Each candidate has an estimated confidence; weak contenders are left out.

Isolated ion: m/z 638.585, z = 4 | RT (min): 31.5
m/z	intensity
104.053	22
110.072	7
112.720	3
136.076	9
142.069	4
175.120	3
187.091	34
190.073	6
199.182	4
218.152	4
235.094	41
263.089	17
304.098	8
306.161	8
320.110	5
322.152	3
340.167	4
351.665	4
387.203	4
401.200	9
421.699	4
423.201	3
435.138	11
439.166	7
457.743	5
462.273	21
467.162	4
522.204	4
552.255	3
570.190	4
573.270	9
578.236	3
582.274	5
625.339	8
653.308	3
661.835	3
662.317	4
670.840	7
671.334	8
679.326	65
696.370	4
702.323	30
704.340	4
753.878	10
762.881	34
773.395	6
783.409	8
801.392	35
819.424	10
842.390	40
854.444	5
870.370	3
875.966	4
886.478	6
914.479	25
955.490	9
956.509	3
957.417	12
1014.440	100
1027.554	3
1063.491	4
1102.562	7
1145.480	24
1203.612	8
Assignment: FRPGDEVIIPSHTFTASAYPFAK [0.99]
Molecular formula: C120H175N29O33
Theoretical neutral mass: 2550.2907 Da
Share of listed intensity explained: 37%
Bond coverage: 14 of 22
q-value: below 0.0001
Protein: Aminotransferase, DegT/DnrJ/EryC1/StrS family (DVU_0352, Q72F62)
Protein positions: 73-95
Taxon: Nitratidesulfovibrio vulgaris
Measured neutral mass: 2550.311 Da
Stretches of unproven order: F1-E6, P10-S11, P20-F21, A22-K23
Fragment annotation: 801.392 b7; 762.881 y14^2+; 702.323 b6; 914.479 b8; 462.273 y4; 819.424 y15^2+; 753.878 y14-H2O^2+; 955.490 y9; 401.200 b7^2+; 136.076 imm(Y); 783.409 y7; 625.339 y5; 1203.612 y11; 670.840 y12^2+; 1102.562 y10; 110.072 imm(H); 773.395 a7; 886.478 a8; 854.444 y8; 457.743 b8^2+; 218.152 y2; 351.665 b6^2+; 662.317 y12-NH3^2+; 875.966 y16^2+; 696.370 y6; 1027.554 b9; 423.201 PSHT internal; 322.152 PSH internal; 661.835 y12-H2O^2+
Another precursor seems to contribute: MMGDYPFEMR (2+, m/z 638.77): 175.120 y1; 263.089 b2; 306.161 y2; 320.110 b3; 435.138 b4; 582.274 y4; 679.326 y5; 842.390 y6; 957.417 y7; 1014.440 y8; 1145.480 y9

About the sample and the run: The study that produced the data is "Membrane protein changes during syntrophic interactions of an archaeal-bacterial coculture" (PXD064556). Species listed for the study: Nitratidesulfovibrio vulgaris str. Hildenborough and Methanococcus maripaludis S2. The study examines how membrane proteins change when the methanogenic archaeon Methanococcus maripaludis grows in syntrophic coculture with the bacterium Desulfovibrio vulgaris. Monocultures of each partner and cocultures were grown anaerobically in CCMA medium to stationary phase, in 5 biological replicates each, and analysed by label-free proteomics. Recorded for this sample: material: whole cells; medium: CCMA medium, anaerobic, 37 °C; time: stationary phase. The enzyme used for digestion was trypsin. MS/MS on Orbitrap Exploris 480, fragmentation by HCD.